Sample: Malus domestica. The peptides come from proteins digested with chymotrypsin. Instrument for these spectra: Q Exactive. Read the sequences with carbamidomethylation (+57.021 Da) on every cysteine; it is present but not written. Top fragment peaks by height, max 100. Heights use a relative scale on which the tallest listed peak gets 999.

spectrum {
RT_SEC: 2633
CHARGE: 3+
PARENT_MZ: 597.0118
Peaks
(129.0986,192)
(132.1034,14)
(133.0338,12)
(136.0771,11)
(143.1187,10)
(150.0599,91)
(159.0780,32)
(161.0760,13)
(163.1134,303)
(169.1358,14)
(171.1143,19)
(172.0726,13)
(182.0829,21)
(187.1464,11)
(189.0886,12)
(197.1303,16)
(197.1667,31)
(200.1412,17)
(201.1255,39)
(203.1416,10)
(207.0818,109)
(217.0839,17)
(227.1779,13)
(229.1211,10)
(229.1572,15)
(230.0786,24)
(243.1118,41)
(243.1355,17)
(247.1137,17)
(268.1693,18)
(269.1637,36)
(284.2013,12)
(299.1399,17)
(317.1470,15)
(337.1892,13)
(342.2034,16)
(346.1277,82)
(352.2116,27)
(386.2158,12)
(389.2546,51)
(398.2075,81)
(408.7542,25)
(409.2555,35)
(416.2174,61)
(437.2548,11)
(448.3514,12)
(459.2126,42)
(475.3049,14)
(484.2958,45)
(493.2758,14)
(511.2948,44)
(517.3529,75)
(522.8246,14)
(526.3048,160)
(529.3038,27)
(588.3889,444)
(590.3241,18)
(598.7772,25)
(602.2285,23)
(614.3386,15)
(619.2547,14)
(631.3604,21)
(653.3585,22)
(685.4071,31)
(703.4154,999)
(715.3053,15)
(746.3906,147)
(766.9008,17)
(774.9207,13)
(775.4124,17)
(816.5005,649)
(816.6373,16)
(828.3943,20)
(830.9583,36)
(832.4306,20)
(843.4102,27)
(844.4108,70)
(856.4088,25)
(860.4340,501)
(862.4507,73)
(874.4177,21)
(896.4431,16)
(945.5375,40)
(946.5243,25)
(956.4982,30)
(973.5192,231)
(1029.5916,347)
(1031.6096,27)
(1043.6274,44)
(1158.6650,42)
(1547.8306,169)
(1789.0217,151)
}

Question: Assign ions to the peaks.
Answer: 132.10 -> y1 | 389.25 -> y3 | 517.35 -> y4 | 588.39 -> y5 | 703.42 -> y6 | 352.21 -> y6^2 | 816.50 -> y7 | 408.75 -> y7^2 | 1043.63 -> y9 | 1158.67 -> y10 | 1547.83 -> y14 | 830.96 -> y15^2 | 484.30 -> b5 | 631.36 -> b6 | 746.39 -> b7 | 860.43 -> b8 | 973.52 -> b9 | 685.41 -> y6-H2O | 614.34 -> b6-NH3 | 843.41 -> b8-NH3 | 956.50 -> b9-NH3 | 1789.02 -> precursor | 143.12 -> int(IG-CO) | 171.11 -> int(IG) | 172.07 -> int(GN) | 200.14 -> int(AK) | 201.13 -> int(ID-CO) | 227.18 -> int(II) | 229.12 -> int(ID) | 230.08 -> int(DN) | 243.11 -> int(GNA) | 342.20 -> int(IID)

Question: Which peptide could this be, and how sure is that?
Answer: KIGNAFDNIIDAKRTL, probability 0.99

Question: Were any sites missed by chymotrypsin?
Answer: 1 altogether: after F6.

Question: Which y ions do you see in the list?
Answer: y1, y3, y4, y5, y6, y7, y9, y10, y14 and y15.

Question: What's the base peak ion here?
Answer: Identity of m/z 703.4154: y6 - the last 6 residues (DAKRTL), charge 1+.

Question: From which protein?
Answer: Mitogen-activated protein kinase (DVH24_019945, A0A498I537), residues 76 to 91; it is shared, with other genes numbering 1.